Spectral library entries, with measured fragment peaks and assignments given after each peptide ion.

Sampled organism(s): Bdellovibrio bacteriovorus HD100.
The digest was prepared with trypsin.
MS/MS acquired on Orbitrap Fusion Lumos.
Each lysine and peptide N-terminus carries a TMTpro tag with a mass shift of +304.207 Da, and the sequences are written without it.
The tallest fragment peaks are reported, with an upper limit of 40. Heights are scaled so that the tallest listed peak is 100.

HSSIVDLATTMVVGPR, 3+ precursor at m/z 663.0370
226.822[51]
256.151[9] <b2-H2O 2+>
265.156[11] <b2 2+>
285.669[7]
290.662[11]
299.667[43] <b3-H2O 2+>
305.214[9] <whole tag>
308.672[40] <b3 2+>
329.192[8] <y3>
351.216[25]
356.208[29] <b4-H2O 2+>
365.214[23] <b4 2+>
414.748[10] <b5 2+>
428.260[12] <y4>
442.273[18] <b1>
451.319[16]
463.759[7]
472.262[100] <b6 2+>
527.329[13] <y5>
528.802[10] <b7 2+>
529.305[14] <b2>
530.806[31]
538.352[21]
598.327[17] <b3-H2O>
612.336[12]
616.337[25] <b3>
645.415[11]
651.438[9]
658.369[13] <y6>
668.883[8]
729.421[12] <b4>
759.420[17] <y7>
860.464[41] <y8>
914.522[7]
931.503[31] <y9>
943.518[13] <b6>
1044.589[12] <y10>
1060.608[8]
1159.615[21] <y11>
1259.683[7]
Reliability: 0.99

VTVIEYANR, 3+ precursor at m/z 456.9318
136.075[16] <imm. Y>
175.118[16] <y1>
215.139[6] <int. IE-CO>
226.824[26]
230.169[3]
243.133[5] <int. IE>
244.163[4]
247.107[9]
255.108[7]
265.117[5]
272.134[15] <y2-NH3>
289.161[14] <y2>
305.213[11] <whole tag>
326.145[6]
343.171[8] <y3-NH3>
360.198[36] <y3>
376.286[10] <a1>
404.282[47] <b1>
451.320[4]
461.302[9]
477.336[4] <a2>
487.318[43] <b2-H2O>
489.206[5]
504.328[4]
505.329[99] <b2>
506.235[9] <y4-NH3>
523.260[83] <y4>
560.370[7]
576.402[19] <a3>
586.386[25] <b3-H2O>
603.395[3]
604.397[91] <b3>
634.291[19] <y5-H2O>
635.282[5] <y5-NH3>
652.302[100] <y5>
714.420[3]
717.480[15] <b4>
765.385[33] <y6>
815.469[4]
846.518[7] <b5>
Reliability: 0.99

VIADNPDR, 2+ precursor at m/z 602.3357
175.119[44] <y1>
213.087[3] <int. PD>
226.818[17]
230.170[9]
273.119[5] <y2-NH3>
305.215[7] <whole tag>
327.166[4]
352.160[3]
370.172[18] <y3-NH3>
376.287[11] <a1>
387.198[15] <y3>
404.283[29] <b1>
442.277[3]
467.190[3]
484.214[19] <y4-NH3>
501.241[100] <y4>
517.366[13] <b2>
527.367[3]
570.333[6]
588.405[9] <b3>
597.416[3]
599.240[3] <y5-NH3>
616.267[3] <y5>
687.305[8] <y6>
703.431[44] <b4>
739.486[3]
800.388[14] <y7>
817.473[16] <b5>
868.419[3]
899.454[3]
899.605[4]
971.491[4]
974.503[7]
974.652[4]
1042.528[61]
1044.529[31]
1045.539[33]
1048.551[66]
1048.699[13]
1049.697[36]
Reliability: 0.99